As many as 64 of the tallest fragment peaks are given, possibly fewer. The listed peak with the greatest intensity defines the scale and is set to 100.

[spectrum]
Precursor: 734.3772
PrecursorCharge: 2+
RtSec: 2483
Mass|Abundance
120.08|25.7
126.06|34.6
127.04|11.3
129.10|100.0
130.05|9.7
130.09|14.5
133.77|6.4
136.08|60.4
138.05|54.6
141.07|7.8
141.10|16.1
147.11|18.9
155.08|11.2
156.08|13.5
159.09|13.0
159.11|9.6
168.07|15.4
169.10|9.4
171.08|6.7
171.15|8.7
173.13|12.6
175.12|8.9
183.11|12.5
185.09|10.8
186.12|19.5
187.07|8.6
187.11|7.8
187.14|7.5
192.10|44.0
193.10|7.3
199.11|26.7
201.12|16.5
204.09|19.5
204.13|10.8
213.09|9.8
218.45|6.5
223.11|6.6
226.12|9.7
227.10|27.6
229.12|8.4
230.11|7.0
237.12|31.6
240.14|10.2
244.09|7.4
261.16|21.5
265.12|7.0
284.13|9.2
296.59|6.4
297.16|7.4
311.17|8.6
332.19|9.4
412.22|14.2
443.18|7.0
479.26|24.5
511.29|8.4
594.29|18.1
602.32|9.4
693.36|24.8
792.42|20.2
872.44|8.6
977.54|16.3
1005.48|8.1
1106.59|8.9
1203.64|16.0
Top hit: YTPEGKVVDFAGGK
Posterior probability: 99%
Not ruled out: none
Monoisotopic mass: 1466.7405 Da | Matched intensity: 48% | Bonds covered: 11 of 13 | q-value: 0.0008 | Observed mass: 1466.740 Da | Order taken from the database: Y1-T2, G5-K6
Fragment annotation: 120.08 = imm F, 129.10 = y1-H2O, 130.09 = y1-NH3, 136.08 = imm Y, 147.11 = y1, 186.12 = y2-H2O, 187.11 = y2-NH3, 204.13 = y2, 237.12 = a2, 261.16 = y3, 265.12 = b2, 284.13 = internal PEG, 332.19 = y4, 412.22 = internal PEGK, 479.26 = y5, 511.29 = internal PEGKV, 594.29 = y6, 602.32 = y12++, 693.36 = y7, 792.42 = y8, 977.54 = y10, 1106.59 = y11, 1203.64 = y12

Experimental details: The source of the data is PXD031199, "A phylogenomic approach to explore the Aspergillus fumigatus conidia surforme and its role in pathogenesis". Experimental condition: material: conidial surface peptides (trypsin shaving); medium: potato dextrose agar. Enzyme: trypsin. Instrument | Q Exactive HF.